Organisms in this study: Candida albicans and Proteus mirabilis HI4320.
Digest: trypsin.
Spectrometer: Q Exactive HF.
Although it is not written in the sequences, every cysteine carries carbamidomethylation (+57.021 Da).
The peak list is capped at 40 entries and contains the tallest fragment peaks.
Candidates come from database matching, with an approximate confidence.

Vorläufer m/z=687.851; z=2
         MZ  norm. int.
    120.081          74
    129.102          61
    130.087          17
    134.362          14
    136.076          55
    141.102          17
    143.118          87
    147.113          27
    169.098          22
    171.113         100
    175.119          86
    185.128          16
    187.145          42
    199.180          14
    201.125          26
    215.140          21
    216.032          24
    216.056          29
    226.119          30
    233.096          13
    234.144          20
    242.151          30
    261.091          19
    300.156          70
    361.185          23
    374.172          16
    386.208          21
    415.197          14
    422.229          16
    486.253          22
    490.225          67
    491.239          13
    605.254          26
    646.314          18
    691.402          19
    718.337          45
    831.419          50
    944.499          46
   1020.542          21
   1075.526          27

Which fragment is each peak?
y1 +R = 175.12, y3 +AD = 361.19, y4 +E = 490.23, y5 +D = 605.25, y6 +L = 718.34, y7 +I = 831.42, y8 +L = 944.50, b2 +AV = 171.11, b3 +E = 300.16, a2 = 143.12, int EM-CO = 233.10, int EM = 261.09, int EML = 374.17

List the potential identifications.
AVEMLILDEADR
Est. probability: 0.99

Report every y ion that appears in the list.
y1, y3, y4, y5, y6, y7 and y8.